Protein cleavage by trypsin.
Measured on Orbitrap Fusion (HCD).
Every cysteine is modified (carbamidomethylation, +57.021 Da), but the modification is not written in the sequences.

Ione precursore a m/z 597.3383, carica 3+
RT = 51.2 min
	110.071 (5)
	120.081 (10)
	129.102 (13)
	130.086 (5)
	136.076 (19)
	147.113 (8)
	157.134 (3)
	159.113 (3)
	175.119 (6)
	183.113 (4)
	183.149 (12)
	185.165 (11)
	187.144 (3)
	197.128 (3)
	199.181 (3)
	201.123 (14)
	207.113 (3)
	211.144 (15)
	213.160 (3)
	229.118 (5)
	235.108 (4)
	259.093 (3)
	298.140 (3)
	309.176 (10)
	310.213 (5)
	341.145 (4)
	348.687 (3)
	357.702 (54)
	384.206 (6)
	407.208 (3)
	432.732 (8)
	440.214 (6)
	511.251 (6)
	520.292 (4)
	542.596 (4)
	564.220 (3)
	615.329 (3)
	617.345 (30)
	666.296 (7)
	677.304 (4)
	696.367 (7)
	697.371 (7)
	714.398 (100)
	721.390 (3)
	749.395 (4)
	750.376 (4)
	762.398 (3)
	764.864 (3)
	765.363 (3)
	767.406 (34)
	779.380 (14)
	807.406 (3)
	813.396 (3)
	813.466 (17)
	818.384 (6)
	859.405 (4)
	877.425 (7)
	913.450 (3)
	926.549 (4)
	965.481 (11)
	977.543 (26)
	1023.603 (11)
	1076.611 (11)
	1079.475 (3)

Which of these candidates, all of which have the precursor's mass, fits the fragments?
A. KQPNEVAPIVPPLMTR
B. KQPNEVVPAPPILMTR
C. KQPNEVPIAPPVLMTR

A = KQPNEVAPIVPPLMTR. Matched b and y ion counts: 17 for A, 5 for B and 7 for C.

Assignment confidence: 0.99
Annotated peaks:
- y1 +R, 175.119
- y3 +MT, 407.208
- y4 +L, 520.292
- y5 +P, 617.345
- y5(2+), 309.176
- y6 +P, 714.398
- y6(2+), 357.702
- y7 +V, 813.466
- y8 +I, 926.549
- y9 +P, 1023.603
- b6, 696.367
- b6(2+), 348.687
- b7 +A, 767.406
- b7(2+), 384.206
- b8(2+) +P, 432.732
- b9 +I, 977.543
- b10 +V, 1076.611
- y6-NH3, 697.371
- b2-H2O(2+), 120.081
- b7-H2O, 749.395
- b7-NH3, 750.376
- internal PI-CO, 183.149
- internal IV-CO, 185.165
- internal VP, 197.128
- internal EV-CO, 201.123
- internal PI, 211.144
- internal IV, 213.160
- internal EV, 229.118
- internal PIV, 310.213
- internal PNE, 341.145
- internal PNEV, 440.214
- internal PNEVA, 511.251